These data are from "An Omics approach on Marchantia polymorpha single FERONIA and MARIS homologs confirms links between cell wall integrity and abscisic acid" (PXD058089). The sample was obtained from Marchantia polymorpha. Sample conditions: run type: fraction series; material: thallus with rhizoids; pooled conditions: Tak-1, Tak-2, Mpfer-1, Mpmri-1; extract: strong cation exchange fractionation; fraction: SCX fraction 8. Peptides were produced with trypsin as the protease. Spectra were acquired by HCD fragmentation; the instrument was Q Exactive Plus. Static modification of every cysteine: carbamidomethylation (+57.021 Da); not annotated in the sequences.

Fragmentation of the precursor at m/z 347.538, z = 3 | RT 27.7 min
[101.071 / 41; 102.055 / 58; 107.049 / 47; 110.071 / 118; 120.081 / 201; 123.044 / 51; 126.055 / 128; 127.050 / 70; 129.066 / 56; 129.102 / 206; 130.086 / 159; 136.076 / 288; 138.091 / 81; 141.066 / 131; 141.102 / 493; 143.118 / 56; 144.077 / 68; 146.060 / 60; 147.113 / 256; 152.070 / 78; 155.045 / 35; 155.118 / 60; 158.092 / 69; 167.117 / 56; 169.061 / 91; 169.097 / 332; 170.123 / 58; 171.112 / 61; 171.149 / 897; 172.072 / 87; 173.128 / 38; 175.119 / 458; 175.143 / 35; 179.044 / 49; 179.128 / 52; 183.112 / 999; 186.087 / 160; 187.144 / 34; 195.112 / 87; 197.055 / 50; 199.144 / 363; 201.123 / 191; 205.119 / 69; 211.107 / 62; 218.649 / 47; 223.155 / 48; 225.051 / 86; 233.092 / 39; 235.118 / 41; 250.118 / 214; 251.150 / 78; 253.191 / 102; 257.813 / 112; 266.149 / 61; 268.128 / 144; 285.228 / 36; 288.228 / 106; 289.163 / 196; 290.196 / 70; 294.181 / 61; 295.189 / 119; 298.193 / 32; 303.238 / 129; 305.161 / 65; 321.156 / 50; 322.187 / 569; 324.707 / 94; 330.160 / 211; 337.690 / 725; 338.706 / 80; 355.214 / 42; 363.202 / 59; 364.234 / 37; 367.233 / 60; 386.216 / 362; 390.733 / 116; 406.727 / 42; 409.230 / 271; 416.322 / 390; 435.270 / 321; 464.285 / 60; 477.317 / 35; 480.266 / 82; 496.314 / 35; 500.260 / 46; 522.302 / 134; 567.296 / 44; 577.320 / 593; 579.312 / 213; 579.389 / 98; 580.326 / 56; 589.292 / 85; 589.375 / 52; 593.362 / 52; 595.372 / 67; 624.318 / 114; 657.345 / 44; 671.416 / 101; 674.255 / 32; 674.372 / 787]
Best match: VVAPPPAPHR (prob. 0.99)
Formula: C48H77N15O11
Monoisotopic mass: 1039.5927 Da
Matched intensity: 36%
Backbone bonds with an ion: 7 of 9
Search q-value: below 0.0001
What each peak is: {"immonium H": 110.071, "y1-NH3+": 158.092, "a2+": 171.149, "y1+": 175.119, "b2+": 199.144, "y3++": 205.119, "y7+++": 257.813, "internal APP": 266.149, "y5++": 289.163, "y6++": 337.690, "internal APPP": 363.202, "b4+": 367.233, "y7++": 386.216, "y3+": 409.230, "b5+": 464.285, "y4+": 480.266, "internal PPAPH": 500.260, "y5+": 577.320, "y6-NH3+": 657.345, "y6+": 674.372}